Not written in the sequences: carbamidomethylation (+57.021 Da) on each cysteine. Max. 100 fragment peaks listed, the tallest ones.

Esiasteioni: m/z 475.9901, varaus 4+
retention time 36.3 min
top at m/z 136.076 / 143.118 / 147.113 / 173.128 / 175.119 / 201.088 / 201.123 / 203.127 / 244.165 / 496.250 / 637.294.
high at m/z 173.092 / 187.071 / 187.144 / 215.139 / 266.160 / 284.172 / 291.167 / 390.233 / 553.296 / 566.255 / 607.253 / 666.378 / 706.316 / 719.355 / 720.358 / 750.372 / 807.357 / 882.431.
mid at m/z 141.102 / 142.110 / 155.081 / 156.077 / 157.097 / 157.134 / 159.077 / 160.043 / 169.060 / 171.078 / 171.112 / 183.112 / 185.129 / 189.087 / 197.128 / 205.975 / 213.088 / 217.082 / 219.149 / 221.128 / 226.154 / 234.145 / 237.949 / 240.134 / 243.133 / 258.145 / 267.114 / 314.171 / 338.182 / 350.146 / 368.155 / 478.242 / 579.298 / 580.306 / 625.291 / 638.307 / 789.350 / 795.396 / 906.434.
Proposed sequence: VPGHEEGVTISGLEPDHK (prob. 0.98)
PTMs: none
Precursor error: -0.7 ppm
Share of listed intensity explained: 25%
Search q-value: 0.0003
Protein: Tenascin-X (TNXB, P22105)
Location: 2033-2050
Species: Homo sapiens
Observed mass: 1899.931 Da
Ion assignments: y(1) +K = 147.113, y(2) +H = 284.172, y(4) +PD = 496.250, y(5) +E = 625.291, y(7) +GL = 795.396, y(8) +S = 882.431, b(2) +VP = 197.128, b(7) = 706.316, b(9) +VT = 906.434, y(2)-H2O = 266.160, y(4)-H2O = 478.242, y(6)-H2O = 720.358, a(3) = 226.154, int. GVT-H2O = 240.134, int. GVT = 258.145, int. PDH = 350.146

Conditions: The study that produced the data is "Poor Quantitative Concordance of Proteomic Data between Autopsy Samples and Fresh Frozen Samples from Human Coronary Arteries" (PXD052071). Species sampled: Homo sapiens. Sample conditions: material: left anterior descending coronary artery, distal segment. Proteolysis was carried out with trypsin. Which instrument and fragmentation? Q Exactive HF and HCD.